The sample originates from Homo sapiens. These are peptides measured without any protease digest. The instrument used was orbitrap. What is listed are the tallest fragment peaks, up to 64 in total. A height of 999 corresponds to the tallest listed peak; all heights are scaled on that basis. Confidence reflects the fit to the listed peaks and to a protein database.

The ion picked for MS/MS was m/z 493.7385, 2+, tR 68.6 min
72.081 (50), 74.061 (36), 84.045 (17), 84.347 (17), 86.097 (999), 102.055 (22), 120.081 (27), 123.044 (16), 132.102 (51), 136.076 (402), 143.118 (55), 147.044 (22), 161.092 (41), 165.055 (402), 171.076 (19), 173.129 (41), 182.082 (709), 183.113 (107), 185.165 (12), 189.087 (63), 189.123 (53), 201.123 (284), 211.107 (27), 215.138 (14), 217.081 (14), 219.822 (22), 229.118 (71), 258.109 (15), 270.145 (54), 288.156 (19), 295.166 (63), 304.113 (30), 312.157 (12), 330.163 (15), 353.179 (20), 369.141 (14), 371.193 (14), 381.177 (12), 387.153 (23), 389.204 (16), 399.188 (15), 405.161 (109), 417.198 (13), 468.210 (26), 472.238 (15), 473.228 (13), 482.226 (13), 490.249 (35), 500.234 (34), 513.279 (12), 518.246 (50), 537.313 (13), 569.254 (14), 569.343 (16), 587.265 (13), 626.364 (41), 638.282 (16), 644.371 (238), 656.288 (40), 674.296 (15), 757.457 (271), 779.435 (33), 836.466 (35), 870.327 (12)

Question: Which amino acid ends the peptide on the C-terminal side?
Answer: Y, tyrosine.

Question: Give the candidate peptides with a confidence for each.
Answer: TSTDISSLY - confident, 99%

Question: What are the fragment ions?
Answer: Imm-L/I 86.097, y1+ 182.082, Imm-Y 136.076, internal IS 201.123, b4+ 405.161, internal IS-H2O 183.113, internal DI 229.118, y2+ 295.166, b2+ 189.087, internal ISS-H2O 270.145, b5+ 518.246, a2+ 161.092, internal IS-CO 173.129, a1+ 74.061, a5+ 490.249, b5-H2O+ 500.234, internal STD 304.113, b4-H2O+ 387.153, b2-H2O+ 171.076, internal ISS 288.156, b7-H2O+ 674.296, internal TD 217.081, b6-H2O+ 587.265, internal STDI 417.198

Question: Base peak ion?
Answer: m/z 86.097 is labelled Imm-L/I, which refers to the immonium ion of leucine or isoleucine.

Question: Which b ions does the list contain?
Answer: b2, b4 and b5.

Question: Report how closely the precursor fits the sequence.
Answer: By calculation the m/z is 493.7375, which means an error of +2.1 ppm.